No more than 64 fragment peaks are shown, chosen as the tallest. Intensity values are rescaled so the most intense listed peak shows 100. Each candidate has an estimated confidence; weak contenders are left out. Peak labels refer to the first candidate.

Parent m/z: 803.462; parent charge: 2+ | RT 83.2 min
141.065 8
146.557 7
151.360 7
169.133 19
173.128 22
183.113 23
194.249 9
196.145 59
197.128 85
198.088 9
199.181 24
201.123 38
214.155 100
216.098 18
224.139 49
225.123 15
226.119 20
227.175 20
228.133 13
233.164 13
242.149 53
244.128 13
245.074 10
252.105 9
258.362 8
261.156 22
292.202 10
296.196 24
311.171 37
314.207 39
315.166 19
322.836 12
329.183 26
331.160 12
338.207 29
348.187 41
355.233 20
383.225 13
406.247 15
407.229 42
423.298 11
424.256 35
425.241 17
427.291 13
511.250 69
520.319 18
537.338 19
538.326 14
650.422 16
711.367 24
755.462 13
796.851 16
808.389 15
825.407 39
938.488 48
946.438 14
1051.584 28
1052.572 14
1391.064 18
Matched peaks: 173.13 [internal LS-CO], 183.11 [internal LS-H2O], 198.09 [internal NT-H2O], 199.18 [internal LL-CO], 201.12 [internal LS], 214.16 [a2], 216.10 [internal NT], 224.14 [b2-H2O], 225.12 [b2-NH3], 227.18 [internal LL], 228.13 [internal IN], 242.15 [b2], 244.13 [y2-NH3], 261.16 [y2], 296.20 [internal LLS-H2O], 311.17 [internal INT-H2O], 314.21 [internal LLS], 315.17 [internal NTV], 329.18 [internal INT], 331.16 [y3-NH3], 338.21 [b3-NH3], 348.19 [y3], 355.23 [b3], 424.26 [b4-H2O], 425.24 [b4-NH3], 427.29 [internal LLSL], 511.25 [y4], 537.34 [b5-H2O], 538.33 [b5-NH3], 650.42 [b6-H2O], 711.37 [y6], 808.39 [y7-NH3], 825.41 [y7], 938.49 [y8], 1051.58 [y9]
Assignment: QLLSLIINTVYSNK (99%)
Modifications: none; Molecular formula: C73H124N18O22; Bonds covered: 9 of 13; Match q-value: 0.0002; Protein's organism: Madurella mycetomatis; Measured neutral mass: 1604.909 Da; Stretches of unproven order: Q1-L2, S4-L5, T9-V10, N13-K14

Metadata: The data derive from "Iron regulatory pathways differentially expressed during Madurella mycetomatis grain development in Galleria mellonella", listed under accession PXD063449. Taxonomy: Madurella mycetomatis. Sample details: strain: MM55; material: mycelia; treatment: iron limitation; time: 7 days; medium: iron-deplete yeast nitrogen base with glucose and glutamine, pH 6.5; extract: SDS lysate, FASP tryptic digest. Enzyme: trypsin. Instrument = Q Exactive; fragmentation = HCD.